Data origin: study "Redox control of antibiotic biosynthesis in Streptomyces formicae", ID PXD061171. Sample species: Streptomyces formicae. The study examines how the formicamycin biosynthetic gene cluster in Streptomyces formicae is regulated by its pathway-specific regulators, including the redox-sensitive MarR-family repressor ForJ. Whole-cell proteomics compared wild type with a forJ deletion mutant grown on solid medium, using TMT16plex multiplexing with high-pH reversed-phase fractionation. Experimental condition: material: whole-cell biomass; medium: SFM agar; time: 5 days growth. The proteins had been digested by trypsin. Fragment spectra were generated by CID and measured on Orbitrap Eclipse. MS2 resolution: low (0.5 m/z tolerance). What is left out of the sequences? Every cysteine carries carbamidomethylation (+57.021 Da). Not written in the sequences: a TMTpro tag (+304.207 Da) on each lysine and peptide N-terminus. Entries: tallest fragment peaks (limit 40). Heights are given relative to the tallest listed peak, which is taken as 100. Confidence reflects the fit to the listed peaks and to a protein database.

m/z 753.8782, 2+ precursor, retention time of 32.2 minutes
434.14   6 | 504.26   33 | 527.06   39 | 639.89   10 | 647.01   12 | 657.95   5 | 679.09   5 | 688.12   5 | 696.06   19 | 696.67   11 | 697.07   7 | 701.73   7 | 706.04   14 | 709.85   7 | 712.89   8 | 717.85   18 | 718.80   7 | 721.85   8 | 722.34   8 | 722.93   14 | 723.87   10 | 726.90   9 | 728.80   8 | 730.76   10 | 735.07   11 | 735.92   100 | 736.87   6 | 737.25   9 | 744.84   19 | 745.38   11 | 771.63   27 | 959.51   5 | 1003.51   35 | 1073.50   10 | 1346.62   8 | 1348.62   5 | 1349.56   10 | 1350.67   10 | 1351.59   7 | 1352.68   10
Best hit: ENGPVSDGGSQR
Estimated probability: 90%
Not ruled out: none
Modified residues: only the fixed ones | Elemental formula: C54[13C]7H100N18[15N]2O24 | Intensity explained: 20% | Backbone bonds with an ion: 3 of 11 | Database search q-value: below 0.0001 | From protein: Nucleic acid/nucleotide deaminase of polymorphic system toxin (KY5_3319c, A0A291QA14) | Observed mass: 1505.742 Da | Stretches of unproven order: G3-D7, G8-R12
Interpreted peaks: 1003.51 is b7; 504.26 is y5; 744.84 is precursor-H2O(2+); 1073.50 is y11; 434.14 is b1; 959.51 is y10; 688.12 is y7-H2O